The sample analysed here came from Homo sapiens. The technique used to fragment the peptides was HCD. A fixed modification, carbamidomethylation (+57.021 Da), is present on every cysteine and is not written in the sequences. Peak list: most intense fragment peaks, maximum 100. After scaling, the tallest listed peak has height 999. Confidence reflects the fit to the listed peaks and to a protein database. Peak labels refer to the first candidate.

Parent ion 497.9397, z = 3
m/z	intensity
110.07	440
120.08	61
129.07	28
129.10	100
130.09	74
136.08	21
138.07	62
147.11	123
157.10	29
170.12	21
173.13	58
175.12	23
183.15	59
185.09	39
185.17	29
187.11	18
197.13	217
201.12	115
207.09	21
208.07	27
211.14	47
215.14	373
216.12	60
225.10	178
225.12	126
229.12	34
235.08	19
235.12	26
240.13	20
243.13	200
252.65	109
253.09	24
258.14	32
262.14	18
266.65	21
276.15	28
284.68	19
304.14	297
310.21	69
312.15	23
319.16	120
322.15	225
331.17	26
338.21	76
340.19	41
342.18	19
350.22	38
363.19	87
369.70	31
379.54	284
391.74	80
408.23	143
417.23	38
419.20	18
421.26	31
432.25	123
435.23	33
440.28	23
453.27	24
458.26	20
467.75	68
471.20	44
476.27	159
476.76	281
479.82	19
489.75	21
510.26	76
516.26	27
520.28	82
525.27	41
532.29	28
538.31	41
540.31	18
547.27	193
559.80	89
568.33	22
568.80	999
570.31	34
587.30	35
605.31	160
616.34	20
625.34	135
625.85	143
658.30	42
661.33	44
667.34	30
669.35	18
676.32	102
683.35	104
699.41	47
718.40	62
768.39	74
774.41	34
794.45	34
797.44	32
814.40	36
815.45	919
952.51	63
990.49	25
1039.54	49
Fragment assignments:
147.11	y1 +K
276.15	y2 +E
363.19	y3 +S
476.27	y4 +L
605.31	y5 +E
718.40	y6 +L
815.45	y7 +P
408.23	y7^2
952.51	y8 +H
476.76	y8^2
1039.54	y9 +S
520.28	y9^2
568.80	y10^2 +P
379.54	y10^3
625.34	y11^2 +L
417.23	y11^3
243.13	b2 +EL
453.27	b4 +LP
774.41	b7 +SHP
129.10	y1-H2O
130.09	y1-NH3
258.14	y2-H2O
458.26	y4-H2O
587.30	y5-H2O
797.44	y7-H2O
467.75	y8-H2O^2
559.80	y10-H2O^2
616.34	y11-H2O^2
225.12	b2-H2O
338.21	b3-H2O
215.14	a2
157.10	int(PS-CO)
173.13	int(LS-CO)
183.15	int(LP-CO)
185.09	int(PS)
201.12	int(LS)
207.09	int(SH-H2O)
211.14	int(LP)
225.10	int(SH)
235.12	int(HP)
304.14	int(PSH-H2O)
322.15	int(PSH)
340.19	int(PLE)
419.20	int(PSHP)
435.23	int(LPSH)
661.33	int(PSHPLE)
669.35	int(PLELSE)
110.07	immonium H
625.85	y11^2 M+1
Peptide: ELLPSHPLELSEK (99%)
PTMs: none; Elemental formula: C67H110N16O22; Error: -0.5 ppm; Bonds covered: 11 of 12; Source protein: Proteasome maturation protein (POMP, Q9Y244); Protein's organism: Homo sapiens; Measured neutral mass: 1490.797 Da; Order not fixed by the main ion series: E1-L2